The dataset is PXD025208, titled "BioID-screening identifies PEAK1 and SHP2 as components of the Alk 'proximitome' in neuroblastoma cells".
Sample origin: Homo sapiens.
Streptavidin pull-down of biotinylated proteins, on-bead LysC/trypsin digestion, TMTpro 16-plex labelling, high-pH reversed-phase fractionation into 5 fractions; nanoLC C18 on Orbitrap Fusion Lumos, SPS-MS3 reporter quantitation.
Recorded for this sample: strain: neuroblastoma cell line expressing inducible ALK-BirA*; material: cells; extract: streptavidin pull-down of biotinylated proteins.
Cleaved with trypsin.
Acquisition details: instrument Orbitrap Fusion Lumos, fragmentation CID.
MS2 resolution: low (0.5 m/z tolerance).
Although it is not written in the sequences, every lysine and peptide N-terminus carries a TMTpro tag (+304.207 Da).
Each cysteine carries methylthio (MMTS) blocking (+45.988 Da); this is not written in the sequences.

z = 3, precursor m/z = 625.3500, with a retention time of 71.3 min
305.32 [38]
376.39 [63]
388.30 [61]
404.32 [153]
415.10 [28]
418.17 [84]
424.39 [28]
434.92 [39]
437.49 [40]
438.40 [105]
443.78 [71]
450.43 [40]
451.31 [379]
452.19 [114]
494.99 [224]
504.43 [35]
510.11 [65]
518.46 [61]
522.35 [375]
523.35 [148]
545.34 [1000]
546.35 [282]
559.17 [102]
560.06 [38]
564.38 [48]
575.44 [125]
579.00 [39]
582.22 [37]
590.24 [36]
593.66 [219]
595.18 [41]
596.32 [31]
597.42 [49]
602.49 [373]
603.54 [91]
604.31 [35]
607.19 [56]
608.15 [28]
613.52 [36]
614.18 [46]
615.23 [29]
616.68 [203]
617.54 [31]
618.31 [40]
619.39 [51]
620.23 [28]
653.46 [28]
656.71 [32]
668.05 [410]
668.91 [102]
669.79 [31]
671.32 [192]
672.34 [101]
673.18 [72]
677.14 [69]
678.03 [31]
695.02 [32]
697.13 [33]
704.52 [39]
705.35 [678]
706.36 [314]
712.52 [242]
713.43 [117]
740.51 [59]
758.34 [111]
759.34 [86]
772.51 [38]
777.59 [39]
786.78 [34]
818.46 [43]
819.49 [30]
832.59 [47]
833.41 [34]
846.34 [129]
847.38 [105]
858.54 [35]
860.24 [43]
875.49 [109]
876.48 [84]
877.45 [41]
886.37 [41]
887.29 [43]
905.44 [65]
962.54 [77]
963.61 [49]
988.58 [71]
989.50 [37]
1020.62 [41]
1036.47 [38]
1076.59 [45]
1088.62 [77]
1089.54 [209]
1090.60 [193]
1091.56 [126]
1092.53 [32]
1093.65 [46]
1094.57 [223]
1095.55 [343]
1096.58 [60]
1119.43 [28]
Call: IEATGVIQSCAK - 90%
PTMs: only the fixed ones | Chemical formula: C68[13C]14H142N16[15N]4O24S2 | Monoisotopic mass: 1873.0298 Da | Precursor error: -0.9 ppm | Explained intensity: 31% | Cleavages seen: 8 of 11 | Observed mass: 1873.028 Da
Labelled peaks: 451.31 = y1 | 522.35 = y2 | 671.32 = y3 | 758.34 = y4 | 886.37 = y5 | 418.17 = b1 | 618.31 = b3 | 875.49 = b6 | 438.40 = b6++ | 988.58 = b7 | 494.99 = b7++ | 559.17 = b8++ | 602.49 = b9++ | 712.52 = b11++ | 668.05 = b10-H2O++ | 452.19 = y1 M+1 | 523.35 = y2 M+1 | 672.34 = y3 M+1 | 989.50 = b7 M+1